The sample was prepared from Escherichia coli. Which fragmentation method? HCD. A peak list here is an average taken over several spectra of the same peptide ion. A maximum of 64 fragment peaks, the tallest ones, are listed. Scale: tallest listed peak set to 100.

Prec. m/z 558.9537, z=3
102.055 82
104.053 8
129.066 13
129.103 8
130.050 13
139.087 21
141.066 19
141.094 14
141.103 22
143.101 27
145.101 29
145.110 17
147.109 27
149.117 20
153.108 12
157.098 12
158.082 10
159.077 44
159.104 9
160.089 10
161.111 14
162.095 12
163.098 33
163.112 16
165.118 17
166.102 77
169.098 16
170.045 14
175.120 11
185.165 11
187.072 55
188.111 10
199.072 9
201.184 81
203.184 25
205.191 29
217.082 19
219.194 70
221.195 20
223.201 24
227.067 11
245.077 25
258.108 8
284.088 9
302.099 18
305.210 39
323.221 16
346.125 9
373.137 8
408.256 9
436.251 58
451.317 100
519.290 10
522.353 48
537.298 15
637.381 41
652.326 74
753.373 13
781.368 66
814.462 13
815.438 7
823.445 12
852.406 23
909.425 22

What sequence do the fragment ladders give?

Given a precursor m/z of 558.9537 and a charge of 3+, the neutral mass equals 1673.839 Da.

The y series goes from the C-terminus, and its starting value is water plus a proton (19.018):
y1 451.317: +432.299 = K(+304.21)
y2 522.353: +71.036 = A
y3 637.381: +115.028 = D
y? 823.445: +186.064 = possibly W, or A + D, or E + G
What is left from the last y ion to MH+: 851.40 = unidentified residues

Reading from the N-terminal end, the b series starts at a proton (1.007):
b1 436.251: +435.244 = M with the terminal +304.21
b2 537.298: +101.047 = T
b3 652.326: +115.028 = D
b4 781.368: +129.042 = E
b5 852.406: +71.038 = A
b6 909.425: +57.019 = G

Given the precursor mass, the b ion at 909.425 and the y ion at 637.381 break bonds that are 129.05 apart: E

This spectrum was matched to [iTRAQ8plex]-MTDEAGEDAK[iTRAQ8plex], which has a computed mass of 1673.839 Da.

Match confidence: high
Peak labels: E immonium (102.055), M immonium (104.053), internal EAG (258.108), internal GED-H2O (284.088), internal GED (302.099), cleaved tag (305.210), internal TDE (346.125), internal DEAG (373.137), a1 (408.256), b1 (436.251), y1 (451.317), b2-H2O (519.290), y2 (522.353), b2 (537.298), y3 (637.381), b3 (652.326), a4 (753.373), b4 (781.368), y5 (823.445), b5 (852.406), b6 (909.425)